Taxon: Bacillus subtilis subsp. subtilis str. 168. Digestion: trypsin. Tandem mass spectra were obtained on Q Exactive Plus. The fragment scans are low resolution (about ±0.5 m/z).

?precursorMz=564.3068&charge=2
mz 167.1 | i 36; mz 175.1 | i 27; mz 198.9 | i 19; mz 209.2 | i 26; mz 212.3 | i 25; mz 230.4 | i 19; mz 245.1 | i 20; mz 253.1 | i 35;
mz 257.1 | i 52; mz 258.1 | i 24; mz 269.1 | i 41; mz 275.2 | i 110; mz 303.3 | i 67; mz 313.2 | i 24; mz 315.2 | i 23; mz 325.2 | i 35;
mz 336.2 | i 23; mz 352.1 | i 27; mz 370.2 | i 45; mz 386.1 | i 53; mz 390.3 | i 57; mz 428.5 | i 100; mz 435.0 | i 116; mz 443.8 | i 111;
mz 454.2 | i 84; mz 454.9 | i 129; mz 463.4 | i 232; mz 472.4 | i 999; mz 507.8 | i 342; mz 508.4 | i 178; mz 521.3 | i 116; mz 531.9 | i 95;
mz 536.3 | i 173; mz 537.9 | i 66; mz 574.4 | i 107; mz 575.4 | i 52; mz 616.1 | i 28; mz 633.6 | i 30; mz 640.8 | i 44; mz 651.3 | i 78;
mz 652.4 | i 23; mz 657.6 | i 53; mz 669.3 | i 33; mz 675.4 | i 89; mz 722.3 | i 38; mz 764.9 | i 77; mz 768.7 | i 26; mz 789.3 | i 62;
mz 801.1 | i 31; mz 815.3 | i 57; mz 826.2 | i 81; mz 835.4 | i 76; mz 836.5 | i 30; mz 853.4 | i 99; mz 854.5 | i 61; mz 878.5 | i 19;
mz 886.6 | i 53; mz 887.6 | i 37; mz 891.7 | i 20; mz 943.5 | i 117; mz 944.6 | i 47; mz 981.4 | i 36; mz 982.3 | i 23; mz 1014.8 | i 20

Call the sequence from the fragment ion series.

For the precursor at m/z 564.3068 in charge state 2+, the neutral mass is 1126.599 Da.

y series, read from the C-terminus, beginning at water plus a proton (19.018):
y2 275.2: +256.2 = possibly K/Q + K/Q
y3 390.3: +115.1 = D
y5 574.4: +184.1 = a gap that may be A + L/I, or P + S (this step gives no order)
y6 675.4: +101.0 = T
y8 886.6: +211.2 = a gap that may be N + P (this step gives no order)
y9 943.5: +56.9 = G
Delta mass, final y ion to intact peptide (MH+): 184.1 = a gap that may be A + L/I, or P + S (this step gives no order)

Reading the b ions from the N-terminus, with a proton (1.007) as the start:
b? 651.3: +650.3 = residues not identified by this step
b? 853.4: +202.1 = a gap that may be A + M, or D + S, or T + T (this step gives no order)
b? 981.4: +128.0 = K/Q
Final b -> MH+ less water: 128.2 = K/Q

Given the precursor mass, the b ion at 651.3 and the y ion at 574.4 break bonds that are 97.1 apart: P
Given the precursor mass, the b ion at 651.3 and the y ion at 390.3 break bonds that are 87.0 apart: S

So far the sequence reads [gap 184.1]G[gap 211.2]TPSD(K/Q)(K/Q), with masses in place of the unread parts.

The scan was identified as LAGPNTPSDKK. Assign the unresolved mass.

LA accounts for the 184.1 gap (calc. 184.121).
PN accounts for the 211.2 gap (calc. 211.096).
The peptide's calculated mass is 1126.598 Da.

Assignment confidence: confident, 99%
Identified fragments: {"y9++": 472.4, "y10++": 507.8, "y9-H2O++": 463.4, "b6-H2O": 536.3, "y9": 943.5, "y8++": 443.8, "y2": 275.2, "y5": 574.4, "b9": 853.4, "y6": 675.4, "b7": 651.3, "b9-H2O": 835.4, "b9 isotope": 854.5, "y3": 390.3, "y8": 886.6, "y5 isotope": 575.4, "y9 isotope": 944.6, "y8 isotope": 887.6, "b2-H2O": 167.1, "b10": 981.4, "b7 isotope": 652.4, "b10 isotope": 982.3}